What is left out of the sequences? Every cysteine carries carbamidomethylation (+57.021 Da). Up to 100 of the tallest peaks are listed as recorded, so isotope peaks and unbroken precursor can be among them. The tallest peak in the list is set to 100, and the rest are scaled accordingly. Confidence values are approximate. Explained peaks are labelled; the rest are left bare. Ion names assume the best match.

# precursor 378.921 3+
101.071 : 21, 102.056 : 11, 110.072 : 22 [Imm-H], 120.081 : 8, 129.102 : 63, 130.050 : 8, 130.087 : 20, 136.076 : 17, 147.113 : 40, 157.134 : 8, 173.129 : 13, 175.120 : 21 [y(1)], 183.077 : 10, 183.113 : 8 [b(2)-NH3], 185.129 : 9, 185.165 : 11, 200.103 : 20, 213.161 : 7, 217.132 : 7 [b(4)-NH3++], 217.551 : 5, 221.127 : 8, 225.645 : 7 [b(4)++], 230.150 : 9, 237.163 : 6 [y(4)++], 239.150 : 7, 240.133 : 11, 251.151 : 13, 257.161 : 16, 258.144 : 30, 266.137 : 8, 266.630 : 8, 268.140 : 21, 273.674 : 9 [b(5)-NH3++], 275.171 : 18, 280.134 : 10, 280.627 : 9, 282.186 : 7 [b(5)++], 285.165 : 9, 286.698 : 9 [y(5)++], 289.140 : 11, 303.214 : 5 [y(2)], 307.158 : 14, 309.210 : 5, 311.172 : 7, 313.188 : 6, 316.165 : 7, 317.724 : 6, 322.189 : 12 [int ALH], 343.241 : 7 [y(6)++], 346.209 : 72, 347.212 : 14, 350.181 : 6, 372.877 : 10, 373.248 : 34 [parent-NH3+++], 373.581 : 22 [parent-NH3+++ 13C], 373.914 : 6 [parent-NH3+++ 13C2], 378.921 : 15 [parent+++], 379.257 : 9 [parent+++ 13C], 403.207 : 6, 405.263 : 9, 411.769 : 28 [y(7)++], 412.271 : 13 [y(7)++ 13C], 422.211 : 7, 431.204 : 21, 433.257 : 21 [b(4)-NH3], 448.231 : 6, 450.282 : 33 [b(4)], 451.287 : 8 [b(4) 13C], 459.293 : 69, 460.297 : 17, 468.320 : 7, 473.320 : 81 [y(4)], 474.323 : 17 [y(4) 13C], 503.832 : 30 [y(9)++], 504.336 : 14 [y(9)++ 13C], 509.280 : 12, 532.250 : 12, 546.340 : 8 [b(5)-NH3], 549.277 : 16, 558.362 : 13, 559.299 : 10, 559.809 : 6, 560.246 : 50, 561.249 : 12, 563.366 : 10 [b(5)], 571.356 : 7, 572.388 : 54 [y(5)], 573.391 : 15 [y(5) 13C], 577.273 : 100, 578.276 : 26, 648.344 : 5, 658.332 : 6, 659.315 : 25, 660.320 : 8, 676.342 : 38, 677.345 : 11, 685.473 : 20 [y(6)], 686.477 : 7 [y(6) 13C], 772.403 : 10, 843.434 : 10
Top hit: KALHLVGLKR
Probability: 0.99
Lower-ranked matches: nothing close
Matched intensity: 34%; Bonds covered: 7 of 9; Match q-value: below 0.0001; Taxon: Mus musculus; Measured neutral mass: 1133.741 Da; Order taken from the database: A2-L3, G7-L8
Further peaks fit a co-eluting peptide: QRYEVLAQK/3 at m/z 378.88, with y(1) 147.11, y(2) 275.17, b(2) 285.17, y(3) 346.21, b(3) 448.23, y(4) 459.29, y(5) 558.36, b(4) 577.27, b(5) 676.34

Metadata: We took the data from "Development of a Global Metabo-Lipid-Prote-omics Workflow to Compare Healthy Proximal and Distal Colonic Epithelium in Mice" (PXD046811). Sample origin: Mus musculus. Recorded for this sample: genotype: wild type; health: healthy. Peptides were produced with trypsin as the protease. Fragmentation by HCD; spectra measured on Q Exactive HF-X.